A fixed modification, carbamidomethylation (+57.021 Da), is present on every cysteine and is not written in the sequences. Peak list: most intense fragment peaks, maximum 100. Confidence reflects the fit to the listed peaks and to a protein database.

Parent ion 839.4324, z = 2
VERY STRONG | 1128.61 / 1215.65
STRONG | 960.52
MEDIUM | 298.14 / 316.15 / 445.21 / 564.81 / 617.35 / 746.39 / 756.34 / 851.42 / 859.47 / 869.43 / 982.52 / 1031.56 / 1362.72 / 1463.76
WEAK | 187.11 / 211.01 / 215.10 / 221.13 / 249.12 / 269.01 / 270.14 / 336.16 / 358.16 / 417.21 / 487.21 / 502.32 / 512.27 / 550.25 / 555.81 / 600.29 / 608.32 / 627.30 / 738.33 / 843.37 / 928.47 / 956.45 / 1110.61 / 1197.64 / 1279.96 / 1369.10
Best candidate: DVTFSPATIEN[+0.9840]ELIK - firm, 99%
PTMs: deamidation on N11
Molecular formula: C75H120N16O27
Calculated mass: 1676.8509 Da
Error: -0.4 ppm
Observed mass: 1676.850 Da
Assigned peaks: {"1128.61": "y10", "1215.65": "y11", "960.52": "y8", "1362.72": "y12", "1031.56": "y9", "859.47": "y7", "746.39": "y6", "298.14": "b3-H2O", "564.81": "y10++", "316.15": "b3", "617.35": "y5", "1463.76": "y13", "445.21": "b4-H2O", "1197.64": "y11-H2O", "627.30": "internal-PATIEN[+0.9840]", "215.10": "b2", "502.32": "y4", "1110.61": "y10-H2O", "187.11": "a2", "550.25": "b5", "249.12": "internal-TF", "221.13": "internal-TF-CO", "336.16": "internal-TFS", "555.81": "y10-H2O++", "512.27": "internal-PATIE", "608.32": "y11++", "358.16": "internal-IEN[+0.9840]", "270.14": "internal-PAT"}

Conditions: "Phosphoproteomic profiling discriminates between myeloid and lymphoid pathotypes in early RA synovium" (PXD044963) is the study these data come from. Sample organism: Homo sapiens. Protein cleavage by trypsin. Instrument used: Q Exactive.